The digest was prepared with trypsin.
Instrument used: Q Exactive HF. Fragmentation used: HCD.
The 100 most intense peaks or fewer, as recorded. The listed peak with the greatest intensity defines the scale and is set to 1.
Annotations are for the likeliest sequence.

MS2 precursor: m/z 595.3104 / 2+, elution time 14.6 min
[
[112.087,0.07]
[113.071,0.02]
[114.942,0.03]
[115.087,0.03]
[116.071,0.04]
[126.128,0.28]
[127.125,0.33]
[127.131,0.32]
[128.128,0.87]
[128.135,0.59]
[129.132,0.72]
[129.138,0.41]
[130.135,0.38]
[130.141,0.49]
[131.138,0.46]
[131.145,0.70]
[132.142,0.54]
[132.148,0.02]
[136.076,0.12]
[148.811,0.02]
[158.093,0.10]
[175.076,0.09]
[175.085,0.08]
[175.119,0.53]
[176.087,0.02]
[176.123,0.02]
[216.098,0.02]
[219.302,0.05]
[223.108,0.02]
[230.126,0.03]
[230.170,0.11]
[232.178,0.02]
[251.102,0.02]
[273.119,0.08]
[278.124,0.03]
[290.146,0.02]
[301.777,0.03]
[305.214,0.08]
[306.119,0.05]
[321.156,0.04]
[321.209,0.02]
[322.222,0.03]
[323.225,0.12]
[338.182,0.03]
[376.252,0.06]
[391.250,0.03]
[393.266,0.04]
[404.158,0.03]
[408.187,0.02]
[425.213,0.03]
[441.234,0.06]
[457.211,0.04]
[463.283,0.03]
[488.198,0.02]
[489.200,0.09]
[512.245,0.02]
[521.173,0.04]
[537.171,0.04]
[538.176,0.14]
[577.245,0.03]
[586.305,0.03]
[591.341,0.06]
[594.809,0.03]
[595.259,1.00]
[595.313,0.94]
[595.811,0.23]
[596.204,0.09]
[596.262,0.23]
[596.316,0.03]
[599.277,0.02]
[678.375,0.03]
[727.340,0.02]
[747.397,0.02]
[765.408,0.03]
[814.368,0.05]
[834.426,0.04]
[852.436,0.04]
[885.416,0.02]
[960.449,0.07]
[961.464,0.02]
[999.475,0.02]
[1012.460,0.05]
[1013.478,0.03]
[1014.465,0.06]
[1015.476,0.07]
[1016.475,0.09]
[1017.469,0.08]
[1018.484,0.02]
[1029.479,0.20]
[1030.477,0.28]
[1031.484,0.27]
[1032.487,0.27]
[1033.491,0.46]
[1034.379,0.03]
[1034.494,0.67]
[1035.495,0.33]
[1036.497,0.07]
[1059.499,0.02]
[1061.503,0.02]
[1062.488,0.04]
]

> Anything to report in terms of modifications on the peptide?
Yep: a TMTpro tag on the N-terminus.

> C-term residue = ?
Arginine, R.

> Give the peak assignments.
imm. R-NH3 (112.087), reporter (126.128), reporter (127.125), reporter (127.131), reporter (128.128), reporter (128.135), reporter (129.132), reporter (129.138), reporter (130.135), reporter (130.141), reporter (131.138), reporter (131.145), reporter (132.142), reporter (132.148), imm. Y (136.076), y1-NH3 (158.093), y1 (175.119), y1 isotope (176.123), whole tag (305.214), y2-NH3 (321.156), y2 (338.182), b1 (376.252), y3-NH3 (408.187), y3 (425.213), b2 (463.283), y4 (512.245), precursor-H2O^2+ (586.305), b3 (591.341), precursor^2+ (595.313), precursor^2+ isotope (595.811), precursor^2+ 2nd isotope (596.316), y5 (599.277), b4 (678.375), y6 (727.340), b5-H2O (747.397), b5 (765.408), y7 (814.368), b6-H2O (834.426), b6 (852.436)

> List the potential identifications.
[TMTpro]-ASQSSSYR [high, 99%]

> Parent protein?
Aspartic proteinase A3 (APA3, Q9XEC4), residues 132 to 139; the same sequence is also encoded elsewhere (other genes: 4).

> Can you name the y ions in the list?
y1, y2, y3, y4, y5, y6 and y7.